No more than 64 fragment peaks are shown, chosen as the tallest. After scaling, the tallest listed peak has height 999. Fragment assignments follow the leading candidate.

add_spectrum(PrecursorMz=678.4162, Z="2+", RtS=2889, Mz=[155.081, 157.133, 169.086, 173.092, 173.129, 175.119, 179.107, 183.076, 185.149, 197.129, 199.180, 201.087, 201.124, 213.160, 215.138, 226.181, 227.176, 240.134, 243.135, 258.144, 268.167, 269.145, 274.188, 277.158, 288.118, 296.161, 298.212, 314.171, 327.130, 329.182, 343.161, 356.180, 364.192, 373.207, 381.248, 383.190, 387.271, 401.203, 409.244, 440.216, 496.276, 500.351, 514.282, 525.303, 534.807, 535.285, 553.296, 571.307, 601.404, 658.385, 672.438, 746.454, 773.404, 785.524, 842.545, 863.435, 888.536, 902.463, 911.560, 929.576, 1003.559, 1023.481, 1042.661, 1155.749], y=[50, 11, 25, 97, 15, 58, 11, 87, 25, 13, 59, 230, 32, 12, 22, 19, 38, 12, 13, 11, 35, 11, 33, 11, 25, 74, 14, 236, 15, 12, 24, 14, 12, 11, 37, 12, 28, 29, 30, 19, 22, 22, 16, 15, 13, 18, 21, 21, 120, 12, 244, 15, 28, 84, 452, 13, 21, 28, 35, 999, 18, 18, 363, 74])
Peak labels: 173.092: a(2) | 173.129: internal-LS-28 | 175.119: y(1) | 183.076: b(2)-18 | 197.129: internal-TL-18 | 199.180: internal-LL-28 | 201.087: b(2) | 201.124: internal-LS | 213.160: internal-LV | 215.138: internal-TL | 227.176: internal-LL | 240.134: internal-LSG-18 | 258.144: internal-LSG | 274.188: y(2) | 296.161: b(3)-18 | 298.212: internal-ALL | 314.171: b(3) | 329.182: internal-SGLA | 387.271: y(3) | 409.244: b(4)-18 | 496.276: b(5)-18 | 500.351: y(4) | 514.282: b(5) | 553.296: b(6)-18 | 571.307: b(6) | 601.404: y(5) | 672.438: y(6) | 785.524: y(7) | 842.545: y(8) | 911.560: y(9)-18 | 929.576: y(9) | 1042.661: y(10) | 1155.749: y(11)
Interpretation: EALLSGLATLLVR (very strong, 99%)
Elemental formula: C61H110N16O18
Theoretical neutral mass: 1354.8184 Da
Precursor mass error: -0.4 ppm
Explained intensity: 86%
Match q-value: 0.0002
Order taken from the database: E1-A2

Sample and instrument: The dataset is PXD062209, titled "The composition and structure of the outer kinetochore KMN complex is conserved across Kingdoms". Derived from Arabidopsis thaliana. Sample conditions: material: cell suspension culture; extract: GSrhino affinity purification, on-bead digest. The proteins had been digested by trypsin. The mass spectrometer used for acquisition was Q Exactive.